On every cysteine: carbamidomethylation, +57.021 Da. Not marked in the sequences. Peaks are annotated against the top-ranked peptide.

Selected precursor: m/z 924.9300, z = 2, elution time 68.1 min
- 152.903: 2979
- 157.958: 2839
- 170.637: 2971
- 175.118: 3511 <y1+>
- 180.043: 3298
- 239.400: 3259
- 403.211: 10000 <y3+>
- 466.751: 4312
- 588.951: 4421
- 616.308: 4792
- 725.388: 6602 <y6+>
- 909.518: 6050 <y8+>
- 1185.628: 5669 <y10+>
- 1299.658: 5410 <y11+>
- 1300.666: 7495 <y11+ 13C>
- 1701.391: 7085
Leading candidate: AMDTMNFEALHGKPMR (fairly high, 90%)
PTMs: none | Calculated monoisotopic mass: 1847.8481 Da | Error: -1.4 ppm | Share of listed intensity explained: 55% | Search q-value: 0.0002 | Order not fixed by the main ion series: A1-M5, F7-E8, A9-L10, H11-K13, P14-M15

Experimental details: The analysed material came from Caenorhabditis elegans. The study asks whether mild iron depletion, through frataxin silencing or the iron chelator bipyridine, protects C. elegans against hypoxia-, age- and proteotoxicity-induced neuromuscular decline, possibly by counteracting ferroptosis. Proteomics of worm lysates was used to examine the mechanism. Sample details: material: whole worms; extract: tryptic digest of worm lysate. Digest: trypsin. Recorded on Q Exactive.